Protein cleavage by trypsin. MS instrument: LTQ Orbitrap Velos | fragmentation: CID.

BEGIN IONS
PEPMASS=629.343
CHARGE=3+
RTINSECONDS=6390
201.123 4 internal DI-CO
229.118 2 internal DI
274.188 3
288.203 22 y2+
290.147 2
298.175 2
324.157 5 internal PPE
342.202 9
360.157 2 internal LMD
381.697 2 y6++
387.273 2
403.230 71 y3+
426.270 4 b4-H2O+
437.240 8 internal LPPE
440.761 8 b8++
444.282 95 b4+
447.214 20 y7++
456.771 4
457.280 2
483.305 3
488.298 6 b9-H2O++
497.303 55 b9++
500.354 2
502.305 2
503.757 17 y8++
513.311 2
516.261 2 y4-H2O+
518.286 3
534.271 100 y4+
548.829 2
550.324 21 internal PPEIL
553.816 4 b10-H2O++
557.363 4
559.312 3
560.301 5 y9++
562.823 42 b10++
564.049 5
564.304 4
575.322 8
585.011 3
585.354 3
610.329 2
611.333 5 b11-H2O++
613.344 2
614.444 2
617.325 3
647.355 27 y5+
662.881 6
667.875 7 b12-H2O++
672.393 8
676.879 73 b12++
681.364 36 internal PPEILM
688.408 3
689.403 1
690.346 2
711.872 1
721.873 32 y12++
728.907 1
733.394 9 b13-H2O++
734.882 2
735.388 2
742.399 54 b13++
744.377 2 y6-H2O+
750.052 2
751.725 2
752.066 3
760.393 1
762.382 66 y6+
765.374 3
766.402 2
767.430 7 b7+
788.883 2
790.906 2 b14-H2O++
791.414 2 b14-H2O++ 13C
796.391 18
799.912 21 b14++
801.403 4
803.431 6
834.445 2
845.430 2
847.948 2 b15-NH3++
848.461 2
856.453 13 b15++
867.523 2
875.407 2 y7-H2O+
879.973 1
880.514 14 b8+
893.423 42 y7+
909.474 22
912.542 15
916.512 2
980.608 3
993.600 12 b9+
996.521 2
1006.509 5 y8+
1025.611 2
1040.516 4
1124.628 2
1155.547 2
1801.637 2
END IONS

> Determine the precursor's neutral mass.
1885.007 Da, obtained as 3 × (m/z − 1.00728).

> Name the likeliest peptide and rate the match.
* KTTLPPEILMDIMDLR (0.99)

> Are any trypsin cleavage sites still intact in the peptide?
It contains 1, located after K1.